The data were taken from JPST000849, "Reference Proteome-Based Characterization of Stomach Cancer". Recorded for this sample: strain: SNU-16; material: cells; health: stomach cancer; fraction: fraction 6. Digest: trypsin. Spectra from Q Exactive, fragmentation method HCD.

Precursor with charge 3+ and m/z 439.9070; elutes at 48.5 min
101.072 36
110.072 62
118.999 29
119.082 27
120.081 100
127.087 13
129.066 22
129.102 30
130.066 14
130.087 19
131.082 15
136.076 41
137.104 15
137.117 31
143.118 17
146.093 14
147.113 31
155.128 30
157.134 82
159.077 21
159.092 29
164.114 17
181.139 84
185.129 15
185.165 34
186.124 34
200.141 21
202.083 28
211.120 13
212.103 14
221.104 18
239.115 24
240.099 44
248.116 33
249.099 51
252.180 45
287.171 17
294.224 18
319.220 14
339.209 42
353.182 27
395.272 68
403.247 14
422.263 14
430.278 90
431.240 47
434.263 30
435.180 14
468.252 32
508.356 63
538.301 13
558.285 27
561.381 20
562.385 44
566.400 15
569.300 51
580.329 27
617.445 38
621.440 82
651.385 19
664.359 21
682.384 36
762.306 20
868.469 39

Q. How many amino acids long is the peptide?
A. 11 amino acid residues.

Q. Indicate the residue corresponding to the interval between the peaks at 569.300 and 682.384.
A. It works out to 113.084, which fits leucine or isoleucine (L/I) (residue mass 113.084).

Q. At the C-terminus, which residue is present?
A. R (arginine).

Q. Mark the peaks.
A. 181.139: y1 +R[Label:13C(6)], 252.180: y2 +A, 339.209: y3 +S, 468.252: y4 +E, 569.300: y5 +T, 682.384: y6 +L, 868.469: y7 +W, 185.129: b2 +AI, 164.114: y1-17, 558.285: y9-18^2, 157.134: a2, 101.072: immonium Q, 110.072: immonium H, 159.092: immonium W

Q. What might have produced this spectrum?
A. AIQHWLTESAR[Label:13C(6)]
Probability: 0.99

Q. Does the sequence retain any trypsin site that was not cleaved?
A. None were missed.

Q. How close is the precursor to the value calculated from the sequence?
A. theoretical_mz=439.9050; error=+4.5 ppm.